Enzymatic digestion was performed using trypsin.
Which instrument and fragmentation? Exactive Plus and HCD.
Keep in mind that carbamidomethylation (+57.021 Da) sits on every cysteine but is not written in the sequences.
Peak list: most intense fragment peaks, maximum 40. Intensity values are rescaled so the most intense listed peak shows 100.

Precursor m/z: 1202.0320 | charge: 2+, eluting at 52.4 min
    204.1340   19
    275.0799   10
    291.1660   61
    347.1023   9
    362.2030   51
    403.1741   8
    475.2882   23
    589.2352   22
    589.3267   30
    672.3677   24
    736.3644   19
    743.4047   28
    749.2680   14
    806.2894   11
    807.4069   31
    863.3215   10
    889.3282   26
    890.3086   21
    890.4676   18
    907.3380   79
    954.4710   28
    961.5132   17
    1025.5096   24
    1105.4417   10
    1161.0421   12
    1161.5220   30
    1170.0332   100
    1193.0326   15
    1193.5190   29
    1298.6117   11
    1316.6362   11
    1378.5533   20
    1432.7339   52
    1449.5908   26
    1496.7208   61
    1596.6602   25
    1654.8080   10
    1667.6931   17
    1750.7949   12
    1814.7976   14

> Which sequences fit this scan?
KNCGECGTPTCLAFAM(+15.99)NLASGK
Match probability: 99%

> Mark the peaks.
204.1340: y2
291.1660: y3
362.2030: y4
475.2882: y5
589.3267: y6
736.3644: y7
807.4069: y8
954.4710: y9
1025.5096: y10
1298.6117: y12
1496.7208: y14
1654.8080: y16
403.1741: b3
589.2352: b5
749.2680: b6
806.2894: b7
907.3380: b8
1105.4417: b10
1378.5533: b12
1449.5908: b13
1596.6602: b14
1667.6931: b15
672.3677: y7-CH4SO
743.4047: y8-CH4SO
890.4676: y9-CH4SO
961.5132: y10-CH4SO
889.3282: b8-H2O
890.3086: b8-NH3
1170.0332: p-CH4SO(2+)
1193.0326: p-H2O(2+)
1193.5190: p-NH3(2+)
275.0799: NC internal
347.1023: CGE internal

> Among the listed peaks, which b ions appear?
b3, b5, b6, b7, b8, b10, b12, b13, b14 and b15.

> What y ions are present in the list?
y2, y3, y4, y5, y6, y7, y8, y9, y10, y12, y14 and y16.

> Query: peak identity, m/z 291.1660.
It is y3 at m/z 291.1660: the last 3 residues (SGK), charge 1+.